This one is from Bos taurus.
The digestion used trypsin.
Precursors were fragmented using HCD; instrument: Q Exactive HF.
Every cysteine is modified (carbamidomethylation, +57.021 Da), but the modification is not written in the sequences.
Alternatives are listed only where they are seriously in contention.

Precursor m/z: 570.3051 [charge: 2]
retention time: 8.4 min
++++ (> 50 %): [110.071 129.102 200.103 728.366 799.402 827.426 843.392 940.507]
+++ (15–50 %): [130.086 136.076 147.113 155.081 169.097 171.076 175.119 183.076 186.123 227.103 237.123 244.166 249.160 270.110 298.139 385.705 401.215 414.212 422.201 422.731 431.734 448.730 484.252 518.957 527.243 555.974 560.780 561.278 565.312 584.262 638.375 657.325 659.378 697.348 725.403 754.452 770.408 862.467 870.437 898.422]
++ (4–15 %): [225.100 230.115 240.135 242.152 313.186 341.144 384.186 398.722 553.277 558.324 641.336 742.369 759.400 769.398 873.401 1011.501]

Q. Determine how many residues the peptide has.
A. Peptide length = 11 residues.

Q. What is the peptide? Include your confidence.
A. AQLGPDEGKPK (secure)

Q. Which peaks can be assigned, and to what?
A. 200.10 b2; 827.43 y8; 129.10 y1-H2O; 940.51 y9; 183.08 b2-NH3; 147.11 y1; 244.17 y2; 270.11 int. GPD; 770.41 y7; 448.73 b9^2; 414.21 y8^2; 385.71 y7^2; 527.24 int. PDEGK; 130.09 y1-NH3; 558.32 y5; 313.19 b3

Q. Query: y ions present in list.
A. y1, y2, y5, y7, y8 and y9.

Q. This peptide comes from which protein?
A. Histidine--tRNA ligase, cytoplasmic (HARS1, Q2KI84), residues 43 to 53.

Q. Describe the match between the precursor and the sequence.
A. m/z (calc) = 570.3064; error = -2.3 ppm.

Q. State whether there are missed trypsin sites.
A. It has none.